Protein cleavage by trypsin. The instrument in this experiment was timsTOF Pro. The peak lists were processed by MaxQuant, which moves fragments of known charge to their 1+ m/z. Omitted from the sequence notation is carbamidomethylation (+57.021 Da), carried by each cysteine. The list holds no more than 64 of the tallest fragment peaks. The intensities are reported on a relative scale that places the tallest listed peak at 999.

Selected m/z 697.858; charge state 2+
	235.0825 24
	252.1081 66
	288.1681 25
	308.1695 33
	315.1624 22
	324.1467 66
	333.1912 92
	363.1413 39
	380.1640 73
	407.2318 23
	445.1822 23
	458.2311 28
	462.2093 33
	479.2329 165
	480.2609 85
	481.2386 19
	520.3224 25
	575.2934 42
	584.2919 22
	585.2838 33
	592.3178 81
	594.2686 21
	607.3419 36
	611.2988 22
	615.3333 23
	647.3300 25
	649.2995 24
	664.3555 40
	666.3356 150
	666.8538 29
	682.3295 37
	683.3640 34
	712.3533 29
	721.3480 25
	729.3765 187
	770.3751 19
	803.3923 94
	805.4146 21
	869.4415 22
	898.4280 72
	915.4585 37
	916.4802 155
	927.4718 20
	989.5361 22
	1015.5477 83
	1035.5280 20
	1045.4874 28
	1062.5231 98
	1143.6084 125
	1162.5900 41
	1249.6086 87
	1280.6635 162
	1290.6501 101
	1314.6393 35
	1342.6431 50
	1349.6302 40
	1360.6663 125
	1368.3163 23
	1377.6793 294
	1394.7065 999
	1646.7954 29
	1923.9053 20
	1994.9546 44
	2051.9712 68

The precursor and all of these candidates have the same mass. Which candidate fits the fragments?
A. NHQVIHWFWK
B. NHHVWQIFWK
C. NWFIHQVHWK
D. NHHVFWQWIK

A
The counts of b and y ions that match are 16 for A, 8 for B, 3 for C and 3 for D.

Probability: 99%
Fragment ions:
b2-NH3	235.0825
b2	252.1081
int HW	324.1467
y2	333.1912
b3-NH3	363.1413
b3	380.1640
b7++	458.2311
b4-NH3	462.2093
b4	479.2329
y3	480.2609
b5-NH3	575.2934
int IHWF	584.2919
b5	592.3178
y4	666.3356
b6-NH3	712.3533
b6	729.3765
y5	803.3923
b7-NH3	898.4280
b7	915.4585
y6	916.4802
y7	1015.5477
b8-NH3	1045.4874
b8	1062.5231
y8	1143.6084
y9	1280.6635
prec	1394.7065